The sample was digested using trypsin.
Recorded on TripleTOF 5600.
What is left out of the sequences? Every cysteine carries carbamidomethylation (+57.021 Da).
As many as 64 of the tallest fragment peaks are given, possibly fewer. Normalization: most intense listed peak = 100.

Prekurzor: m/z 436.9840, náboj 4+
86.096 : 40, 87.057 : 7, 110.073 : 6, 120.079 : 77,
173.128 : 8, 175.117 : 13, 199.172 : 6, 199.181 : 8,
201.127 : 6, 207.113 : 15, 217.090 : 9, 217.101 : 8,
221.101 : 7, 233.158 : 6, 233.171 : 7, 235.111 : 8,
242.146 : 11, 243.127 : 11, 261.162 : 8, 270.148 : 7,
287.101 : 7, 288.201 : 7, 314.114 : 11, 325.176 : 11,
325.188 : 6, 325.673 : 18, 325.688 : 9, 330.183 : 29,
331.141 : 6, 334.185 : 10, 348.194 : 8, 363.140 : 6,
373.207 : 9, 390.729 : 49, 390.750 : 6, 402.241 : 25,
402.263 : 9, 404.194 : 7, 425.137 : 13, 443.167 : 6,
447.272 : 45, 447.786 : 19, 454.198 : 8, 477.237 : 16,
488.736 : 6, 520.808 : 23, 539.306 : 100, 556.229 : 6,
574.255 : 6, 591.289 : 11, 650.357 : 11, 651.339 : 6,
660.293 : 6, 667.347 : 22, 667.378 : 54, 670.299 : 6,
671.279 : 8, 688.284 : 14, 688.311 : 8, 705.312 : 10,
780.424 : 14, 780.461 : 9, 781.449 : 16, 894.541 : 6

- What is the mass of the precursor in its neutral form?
  1743.907 Da, where the mass equals 4 times (m/z − 1.00728).

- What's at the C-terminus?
  Arginine, i.e. R.

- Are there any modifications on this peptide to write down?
  Modifications to report: none.

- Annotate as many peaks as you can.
  86.096 imm. L/I
87.057 imm. N
110.073 imm. H
120.079 imm. F
175.117 y1
207.113 a2
217.101 b2-H2O
235.111 b2
261.162 internal-FL
288.201 y2
325.673 y5-NH3 2+
330.183 b3-H2O
334.185 y5 2+
348.194 b3
390.729 y6 2+
402.241 y3
447.272 y7 2+
477.237 b4
520.808 y8 2+
539.306 y4
574.255 b5-NH3
591.289 b5
667.378 y5
688.284 b6-NH3
705.312 b6
780.461 y6

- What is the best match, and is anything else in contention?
  * FSLENNFLLQHNIR, probability 0.99